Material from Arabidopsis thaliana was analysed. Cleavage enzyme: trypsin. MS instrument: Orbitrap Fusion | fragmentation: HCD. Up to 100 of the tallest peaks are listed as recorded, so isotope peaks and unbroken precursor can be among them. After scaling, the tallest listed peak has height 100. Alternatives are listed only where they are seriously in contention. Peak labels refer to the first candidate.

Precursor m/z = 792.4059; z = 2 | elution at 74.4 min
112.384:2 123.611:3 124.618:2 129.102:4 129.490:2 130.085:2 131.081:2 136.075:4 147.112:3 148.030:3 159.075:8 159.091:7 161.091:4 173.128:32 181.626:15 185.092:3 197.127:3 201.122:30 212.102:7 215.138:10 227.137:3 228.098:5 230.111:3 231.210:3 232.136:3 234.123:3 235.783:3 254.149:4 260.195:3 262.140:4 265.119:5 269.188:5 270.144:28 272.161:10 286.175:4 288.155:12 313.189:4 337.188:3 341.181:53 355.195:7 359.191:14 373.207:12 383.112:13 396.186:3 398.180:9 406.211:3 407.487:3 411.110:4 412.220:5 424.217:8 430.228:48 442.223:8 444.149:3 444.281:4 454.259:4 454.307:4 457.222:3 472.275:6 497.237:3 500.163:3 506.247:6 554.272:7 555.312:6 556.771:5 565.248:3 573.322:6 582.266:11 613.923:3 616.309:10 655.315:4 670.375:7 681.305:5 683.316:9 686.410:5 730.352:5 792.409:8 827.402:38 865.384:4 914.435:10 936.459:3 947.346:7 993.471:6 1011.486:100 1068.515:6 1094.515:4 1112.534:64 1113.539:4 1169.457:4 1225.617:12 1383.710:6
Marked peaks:
147.112  y1
262.140  y2
430.228  y4
616.309  y5
730.352  y6
827.402  y7
914.435  y8
1011.486  y9
506.247  y9++
1112.534  y10
556.771  y10++
1225.617  y11
201.122  b2
288.155  b3
359.191  b4
472.275  b5
573.322  b6
670.375  b7
129.102  y1-H2O
130.085  y1-NH3
412.220  y4-H2O
993.471  y9-H2O
497.237  y9-H2O++
1094.515  y10-H2O
270.144  b3-H2O
341.181  b4-H2O
555.312  b6-H2O
173.128  a2
444.281  a5
792.409  precursor++
131.081  int. SA-CO
159.075  int. SA
185.092  int. PS
197.127  int. IT-H2O
212.102  int. PN
215.138  int. IT
254.149  int. ISA-H2O
272.161  int. ISA
286.175  int. AIT
373.207  int. SAIT
396.186  int. PSPN
398.180  int. PNW
582.266  int. PSPNW
159.091  imm(W)
1113.539  y10 isotope
Best hit: SISAITPSPNWPADK, probability 99%
Elemental formula: C71H110N18O23
Monoisotopic mass: 1582.7991 Da
Share of listed intensity explained: 76%
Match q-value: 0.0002
Residues whose order the peaks leave open: S1-I2, P12-A13